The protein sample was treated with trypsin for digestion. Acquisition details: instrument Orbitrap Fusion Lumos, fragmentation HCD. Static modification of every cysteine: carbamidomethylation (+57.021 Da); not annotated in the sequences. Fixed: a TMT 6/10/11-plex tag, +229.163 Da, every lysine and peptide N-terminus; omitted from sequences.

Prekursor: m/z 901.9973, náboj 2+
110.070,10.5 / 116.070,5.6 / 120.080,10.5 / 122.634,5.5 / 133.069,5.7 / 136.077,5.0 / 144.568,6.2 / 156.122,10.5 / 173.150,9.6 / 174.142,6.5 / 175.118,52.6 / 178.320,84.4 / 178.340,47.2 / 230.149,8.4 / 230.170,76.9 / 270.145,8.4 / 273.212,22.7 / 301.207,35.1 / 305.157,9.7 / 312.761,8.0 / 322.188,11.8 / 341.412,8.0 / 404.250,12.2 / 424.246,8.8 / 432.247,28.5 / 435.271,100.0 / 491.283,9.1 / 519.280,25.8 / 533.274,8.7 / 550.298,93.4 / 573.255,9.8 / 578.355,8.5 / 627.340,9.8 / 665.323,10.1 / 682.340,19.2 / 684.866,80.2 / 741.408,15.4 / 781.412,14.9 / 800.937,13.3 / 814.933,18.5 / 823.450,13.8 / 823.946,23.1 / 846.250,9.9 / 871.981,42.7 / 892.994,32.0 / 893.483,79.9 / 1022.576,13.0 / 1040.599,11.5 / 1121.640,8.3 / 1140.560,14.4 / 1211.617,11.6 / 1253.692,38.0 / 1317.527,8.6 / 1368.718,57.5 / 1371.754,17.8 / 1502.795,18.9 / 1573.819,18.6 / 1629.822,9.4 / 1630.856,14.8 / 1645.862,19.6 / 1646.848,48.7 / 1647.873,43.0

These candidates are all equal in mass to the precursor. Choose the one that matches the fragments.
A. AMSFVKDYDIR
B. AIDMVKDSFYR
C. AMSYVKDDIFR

C
Matched b and y ions stand at 7 for A, 4 for B and 20 for C.

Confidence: almost certain
Marked peaks: y1 (175.118) | y2 (322.188) | y3 (435.271) | y4 (550.298) | y5 (665.323) | y6 (1022.576) | y7 (1121.640) | y9 (1371.754) | y10 (1502.795) | b1 (301.207) | b2 (432.247) | b3 (519.280) | b4 (682.340) | b5 (781.412) | b7 (1253.692) | b7++ (627.340) | b8 (1368.718) | b8++ (684.866) | b9++ (741.408) | b10++ (814.933) | y2-NH3 (305.157) | y4-NH3 (533.274) | a1 (273.212) | a2 (404.250) | a3 (491.283) | precursor-H2O++ (892.994) | precursor-NH3++ (893.483) | Imm-F (120.080) | Imm-Y (136.077) | cleaved tag (230.170)